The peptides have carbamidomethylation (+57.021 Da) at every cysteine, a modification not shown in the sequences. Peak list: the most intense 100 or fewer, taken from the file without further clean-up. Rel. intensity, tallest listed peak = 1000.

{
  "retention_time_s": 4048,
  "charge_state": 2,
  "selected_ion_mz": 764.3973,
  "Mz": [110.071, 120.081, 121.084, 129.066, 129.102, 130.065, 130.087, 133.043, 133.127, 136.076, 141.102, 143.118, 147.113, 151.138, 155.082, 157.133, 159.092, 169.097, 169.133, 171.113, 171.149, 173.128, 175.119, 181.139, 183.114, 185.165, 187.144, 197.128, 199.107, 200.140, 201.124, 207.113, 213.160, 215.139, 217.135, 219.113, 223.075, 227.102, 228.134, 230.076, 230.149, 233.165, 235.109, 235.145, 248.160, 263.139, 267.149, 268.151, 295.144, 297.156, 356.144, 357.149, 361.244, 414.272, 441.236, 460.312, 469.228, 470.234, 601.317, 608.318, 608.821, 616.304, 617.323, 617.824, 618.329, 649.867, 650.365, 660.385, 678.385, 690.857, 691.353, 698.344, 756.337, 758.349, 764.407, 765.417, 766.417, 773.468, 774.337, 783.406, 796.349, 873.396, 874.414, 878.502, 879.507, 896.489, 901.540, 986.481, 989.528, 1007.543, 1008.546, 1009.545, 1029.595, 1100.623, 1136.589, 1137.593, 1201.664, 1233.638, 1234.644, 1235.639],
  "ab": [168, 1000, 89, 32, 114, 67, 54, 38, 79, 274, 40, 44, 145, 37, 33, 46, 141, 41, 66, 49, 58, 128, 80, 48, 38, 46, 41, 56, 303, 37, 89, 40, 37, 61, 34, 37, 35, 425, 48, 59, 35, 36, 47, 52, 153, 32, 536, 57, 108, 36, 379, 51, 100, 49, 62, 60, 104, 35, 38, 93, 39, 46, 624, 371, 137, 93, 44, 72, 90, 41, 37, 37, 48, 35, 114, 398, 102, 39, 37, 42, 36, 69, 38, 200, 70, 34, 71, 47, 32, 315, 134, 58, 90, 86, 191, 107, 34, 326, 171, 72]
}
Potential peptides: {"FFPEEISSMVLTK": 0.90}
Modified residues: none
Calculated mass: 1526.7691 Da
Precursor mass error: +7.2 ppm
Explained intensity: 67%
Backbone bonds with an ion: 10 of 12
Protein: Heat shock-related 70 kDa protein 2 (HSPA2, P54652)
Protein positions: 115-127
Measured neutral mass: 1526.780 Da
Interpreted peaks: imm(F) 120.08, y11^2 617.32, a2 267.15, int. PE 227.10, int. PEE 356.14, y11^2 M+1 617.82, y11 1233.64, y9 1007.54, int. PE-CO 199.11, y8 878.50, y10 1136.59, y11 M+1 1234.64, y2 248.16, y1 147.11, y11^2 M+2 618.33, y9 M+1 1008.55, int. IS-CO 173.13, y1-H2O 129.10, b2 295.14, y10 M+1 1137.59, int. PEEI 469.23, y3 361.24, y11-H2O^2 608.32, y6 678.39, imm(F) M+1 121.08, int. IS 201.12, y11 M+2 1235.64, y8 M+1 879.51, int. LT 215.14, y4 460.31, y9 M+2 1009.55, a2 M+1 268.15, int. LT-H2O 197.13, y1-NH3 130.09, int. PEE M+1 357.15, int. VL-CO 185.17, y12^2 690.86, int. LT-CO 187.14, y11-H2O^2 M+1 608.82, int. IS-H2O 183.11, int. VL 213.16, y12^2 M+1 691.35, y2-H2O 230.15, int. PEEI M+1 470.23, y9-H2O 989.53

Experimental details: The sample comes from Homo sapiens. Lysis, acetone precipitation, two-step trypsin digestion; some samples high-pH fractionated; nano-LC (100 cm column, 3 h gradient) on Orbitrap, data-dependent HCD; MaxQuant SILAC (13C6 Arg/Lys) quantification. Recorded for this sample: strain: HCA2-hTert; material: primary fibroblasts; genotype: ATG5 knockout; treatment: heavy SILAC labeling (13C6 Arg, 13C6 Lys); time: 4 days of labeling; medium: SILAC MEM with 15% dialyzed FBS; setting: confluent quiescent culture; fraction: 6. Fragmentation by HCD.